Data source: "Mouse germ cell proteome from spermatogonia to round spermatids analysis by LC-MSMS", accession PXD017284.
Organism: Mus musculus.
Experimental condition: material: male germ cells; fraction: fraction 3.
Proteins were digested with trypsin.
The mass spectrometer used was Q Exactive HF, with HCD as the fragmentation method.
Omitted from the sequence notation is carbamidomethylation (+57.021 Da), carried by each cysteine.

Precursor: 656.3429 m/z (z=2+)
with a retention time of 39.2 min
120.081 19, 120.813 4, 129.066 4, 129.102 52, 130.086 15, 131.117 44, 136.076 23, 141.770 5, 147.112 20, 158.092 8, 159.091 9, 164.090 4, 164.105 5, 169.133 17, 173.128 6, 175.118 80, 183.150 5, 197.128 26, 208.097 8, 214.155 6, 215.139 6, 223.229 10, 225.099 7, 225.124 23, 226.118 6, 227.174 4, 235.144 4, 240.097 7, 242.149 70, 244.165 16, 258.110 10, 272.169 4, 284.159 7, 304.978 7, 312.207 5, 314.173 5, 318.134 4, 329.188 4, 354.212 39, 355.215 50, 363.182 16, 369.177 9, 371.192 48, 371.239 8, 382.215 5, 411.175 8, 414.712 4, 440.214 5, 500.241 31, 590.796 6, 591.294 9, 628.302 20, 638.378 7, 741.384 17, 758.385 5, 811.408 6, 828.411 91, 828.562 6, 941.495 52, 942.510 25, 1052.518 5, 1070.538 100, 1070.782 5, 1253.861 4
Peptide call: LQEISLQHGMR (prob. 0.99)
Modifications: none | Theoretical neutral mass: 1310.6765 Da | Intensity explained: 53% | Cleavages seen: 8 of 10 | Organism: Mus musculus | Observed mass: 1310.671 Da | Stretches of unproven order: L1-Q2, G9-M10
Peak identities: y1-NH3 at 158.092, y1 at 175.118, a2 at 214.155, b2-NH3 at 225.124, internal-QE-H2O at 240.097, b2 at 242.149, internal-QE at 258.110, y3 at 363.182, b3 at 371.192, y7^2+ at 414.712, y4 at 500.241, y10-H2O^2+ at 590.796, y10-NH3^2+ at 591.294, y5 at 628.302, y6 at 741.384, y7 at 828.411, y8 at 941.495, y9-H2O at 1052.518, y9 at 1070.538